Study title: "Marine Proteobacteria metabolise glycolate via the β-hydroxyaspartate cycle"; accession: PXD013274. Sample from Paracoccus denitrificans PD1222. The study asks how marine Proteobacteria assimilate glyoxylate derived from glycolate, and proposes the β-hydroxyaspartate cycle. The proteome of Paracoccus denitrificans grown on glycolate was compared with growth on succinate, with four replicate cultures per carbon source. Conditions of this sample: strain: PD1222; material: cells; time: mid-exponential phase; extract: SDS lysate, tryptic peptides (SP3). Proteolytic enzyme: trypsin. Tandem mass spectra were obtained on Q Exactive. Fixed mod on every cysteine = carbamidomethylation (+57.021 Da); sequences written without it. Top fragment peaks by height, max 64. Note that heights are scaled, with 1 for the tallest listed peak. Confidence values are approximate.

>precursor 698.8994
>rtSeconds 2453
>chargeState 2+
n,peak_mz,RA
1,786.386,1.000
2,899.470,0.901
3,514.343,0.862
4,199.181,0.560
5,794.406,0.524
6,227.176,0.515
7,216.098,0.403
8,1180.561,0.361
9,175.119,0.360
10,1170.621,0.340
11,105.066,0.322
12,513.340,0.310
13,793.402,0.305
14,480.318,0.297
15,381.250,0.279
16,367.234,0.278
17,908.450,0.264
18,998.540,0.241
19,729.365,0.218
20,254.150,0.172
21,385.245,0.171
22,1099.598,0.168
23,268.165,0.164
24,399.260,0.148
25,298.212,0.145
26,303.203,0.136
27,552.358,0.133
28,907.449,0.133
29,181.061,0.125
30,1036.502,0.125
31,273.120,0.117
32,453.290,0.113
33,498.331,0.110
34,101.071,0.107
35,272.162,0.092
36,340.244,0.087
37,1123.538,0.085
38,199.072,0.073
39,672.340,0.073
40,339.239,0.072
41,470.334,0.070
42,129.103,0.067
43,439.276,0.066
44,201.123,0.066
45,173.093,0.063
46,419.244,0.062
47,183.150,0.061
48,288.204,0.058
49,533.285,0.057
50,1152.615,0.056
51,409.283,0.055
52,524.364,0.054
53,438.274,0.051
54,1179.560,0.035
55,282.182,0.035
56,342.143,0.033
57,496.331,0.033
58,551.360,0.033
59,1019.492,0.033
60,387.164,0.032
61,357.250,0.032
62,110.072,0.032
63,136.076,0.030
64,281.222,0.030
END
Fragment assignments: 175.12 [y1 +R] | 672.34 [y6] | 729.37 [y7 +G] | 786.39 [y8 +G] | 899.47 [y9 +L] | 998.54 [y10 +V] | 1099.60 [y11 +T] | 1170.62 [y12 +A] | 227.18 [b2 +II] | 298.21 [b3 +A] | 399.26 [b4 +T] | 498.33 [b5 +V] | 1152.62 [y12-H2O] | 381.25 [b4-H2O] | 480.32 [b5-H2O] | 199.18 [a2] | 470.33 [a5] | 173.09 [internal-AT] | 201.12 [internal-TV] | 254.15 [internal-ATV-H2O] | 272.16 [internal-ATV] | 385.25 [internal-IATV] | 110.07 [imm(H)]
Best candidate: IIATVLGGTSTAHR
Certainty: high
Modifications: none | Calculated monoisotopic mass: 1395.7834 Da | Source protein: Serine-type D-Ala-D-Ala carboxypeptidase (Pden_1757, A1B2W0) | Protein's organism: Paracoccus denitrificans | Observed mass: 1395.784 Da | Order taken from the database: T9-H13
Probably co-isolated: SQGSQNPYNMIR (2+), giving 216.10 [b2] | 273.12 [b3] | 288.20 [y2] | 419.24 [y3] | 533.29 [y4] | 793.40 [y6] | 907.45 [y7] | 1179.56 [y10]